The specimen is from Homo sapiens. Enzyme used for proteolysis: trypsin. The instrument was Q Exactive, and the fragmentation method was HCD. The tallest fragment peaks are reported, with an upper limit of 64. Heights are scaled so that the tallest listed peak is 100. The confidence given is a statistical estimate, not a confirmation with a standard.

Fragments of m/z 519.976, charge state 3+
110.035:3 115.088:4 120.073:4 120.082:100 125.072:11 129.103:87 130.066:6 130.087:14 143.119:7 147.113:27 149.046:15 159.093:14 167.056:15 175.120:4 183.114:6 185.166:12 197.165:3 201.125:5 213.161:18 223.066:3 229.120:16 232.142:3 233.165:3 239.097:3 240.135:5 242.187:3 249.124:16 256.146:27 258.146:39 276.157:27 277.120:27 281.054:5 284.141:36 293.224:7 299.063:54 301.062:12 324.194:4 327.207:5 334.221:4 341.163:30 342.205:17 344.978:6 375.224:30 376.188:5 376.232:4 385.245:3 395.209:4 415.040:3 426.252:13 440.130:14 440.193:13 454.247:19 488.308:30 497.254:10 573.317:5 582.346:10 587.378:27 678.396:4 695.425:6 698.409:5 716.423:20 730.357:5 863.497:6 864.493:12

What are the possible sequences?
LKPWGLFEVLVEK
Probability: 0.99
Competing matches: nothing close

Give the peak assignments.
120.082  immonium F
129.103  y1-H2O
130.066  y2-NH3++
130.087  y1-NH3
147.113  y1
159.093  immonium W
242.187  b2
258.146  y2-H2O
276.157  y2
324.194  EVL-H2O internal
341.163  PWG internal
342.205  EVL internal
375.224  y3
376.188  FEV internal
454.247  PWGL internal
488.308  y4
582.346  b5
587.378  y5
678.396  b6-NH3
695.425  b6
698.409  y6-H2O
716.423  y6
730.357  PWGLFE internal
863.497  y7